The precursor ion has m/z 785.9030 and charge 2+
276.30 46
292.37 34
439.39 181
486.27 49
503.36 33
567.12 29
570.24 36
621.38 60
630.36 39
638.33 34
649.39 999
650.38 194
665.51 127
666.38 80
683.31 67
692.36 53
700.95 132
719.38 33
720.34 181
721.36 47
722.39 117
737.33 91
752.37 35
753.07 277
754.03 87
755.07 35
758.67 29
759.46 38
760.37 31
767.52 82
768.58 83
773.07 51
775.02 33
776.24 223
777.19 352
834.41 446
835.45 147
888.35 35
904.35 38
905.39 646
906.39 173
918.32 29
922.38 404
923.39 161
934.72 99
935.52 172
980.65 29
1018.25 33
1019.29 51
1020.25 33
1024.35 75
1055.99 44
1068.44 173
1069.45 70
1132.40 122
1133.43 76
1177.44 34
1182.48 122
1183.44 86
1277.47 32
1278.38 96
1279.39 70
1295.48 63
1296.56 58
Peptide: AVAFNYAGQPIYTR
Conf.: 99%
Modified residues: none
Formula: C73H107N19O20
Monoisotopic mass: 1569.7940 Da
Matched intensity: 66%
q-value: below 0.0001
Ions assigned: 649.39 (y5+), 905.39 (y8+), 834.41 (y7+), 922.38 (b9+), 776.24 (b8-H2O+), 650.38 (y5+ iso1), 720.34 (b7-NH3+), 906.39 (y8+ iso1), 1068.44 (y9+), 923.39 (b9+ iso1), 835.45 (y7+ iso1), 700.95 (y12++), 665.51 (y11++), 1182.48 (y10+), 1132.40 (b11+), 737.33 (b7+), 1183.44 (y10+ iso1), 1133.43 (b11+ iso1), 1069.45 (y9+ iso1), 1295.48 (b12+), 1296.56 (b12+ iso1), 1019.29 (b10+), 486.27 (b5-NH3+), 721.36 (b7-NH3+ iso1), 904.35 (b9-H2O+), 888.35 (y8-NH3+), 638.33 (a6+), 1020.25 (b10+ iso1), 719.38 (b7-H2O+), 1277.47 (b12-H2O+)

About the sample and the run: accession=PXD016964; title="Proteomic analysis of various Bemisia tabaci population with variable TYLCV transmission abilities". The biological source of the sample is Bemisia tabaci. Experimental condition: material: whole adult insects; medium: cotton seedlings. Cleaved with trypsin. Mass spectrometer: LTQ Orbitrap Velos. Fragment masses are of low resolution, good to about 0.5 m/z.